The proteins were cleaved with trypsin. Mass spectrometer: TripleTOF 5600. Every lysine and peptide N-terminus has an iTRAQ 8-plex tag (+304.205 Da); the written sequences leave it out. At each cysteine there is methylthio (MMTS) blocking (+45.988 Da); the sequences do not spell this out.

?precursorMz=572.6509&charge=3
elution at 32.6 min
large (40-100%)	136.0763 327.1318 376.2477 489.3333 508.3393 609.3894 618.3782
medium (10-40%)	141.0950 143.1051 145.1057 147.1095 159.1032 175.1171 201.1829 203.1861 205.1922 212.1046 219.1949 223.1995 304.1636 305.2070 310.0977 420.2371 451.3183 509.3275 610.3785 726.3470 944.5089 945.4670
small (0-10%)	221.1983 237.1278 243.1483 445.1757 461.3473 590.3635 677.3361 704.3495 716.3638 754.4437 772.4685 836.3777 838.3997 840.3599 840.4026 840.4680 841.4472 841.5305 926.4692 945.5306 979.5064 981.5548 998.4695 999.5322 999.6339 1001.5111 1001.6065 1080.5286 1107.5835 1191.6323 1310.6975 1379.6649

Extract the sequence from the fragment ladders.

The 3+ precursor ion, m/z 572.6509, has neutral mass 1714.931 Da.

Beginning at water plus a proton (19.018), read the y ions from the C-terminus:
y1 451.3183: +432.3005 = K(+304.21)
y2 508.3393: +57.0210 = G
y3 609.3894: +101.0501 = T
y ion 1001.5111: +392.1217 = unidentified residues
Subtracting the last y ion from MH+: 714.43 = unidentified residues

b series | from N-terminus | start H+ (1.007):
b1 376.2477: +375.2404 = A with the terminal +304.21
b2 489.3333: +113.0856 = L/I
b3 618.3782: +129.0449 = E
b ion 944.5089: +326.1307 = a mass that would fit Y + Y
b ion 1107.5835: +163.0746 = Y
End of the b ladder to MH+ - H2O: 590.34 = unidentified residues

Across the two ladders, b 618.3782 to the complement of y 1001.5111: 97.06 = P
Across the two ladders, b 944.5089 to the complement of y 1001.5111: 229.07 = a mass that would fit D + N

Reading, N- to C-terminus: ALEP[229.07 Da]YTGK (unresolved stretches are given as masses). Read L as L or I.

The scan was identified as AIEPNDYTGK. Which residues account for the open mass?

- ND: calculated 229.070, observed 229.07
Its calculated mass is 1714.935 Da, and the precursor gives 1714.931.

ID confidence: 0.99
Peaks accounted for:
451.3183 y1+
508.3393 y2+
609.3894 y3+
1001.5111 y6+
376.2477 b1+
489.3333 b2+
618.3782 b3+
944.5089 b6+
1107.5835 b7+
754.4437 y4-H2O+
461.3473 a2+
212.1046 int(PN)
327.1318 int(PND)
136.0763 immonium Y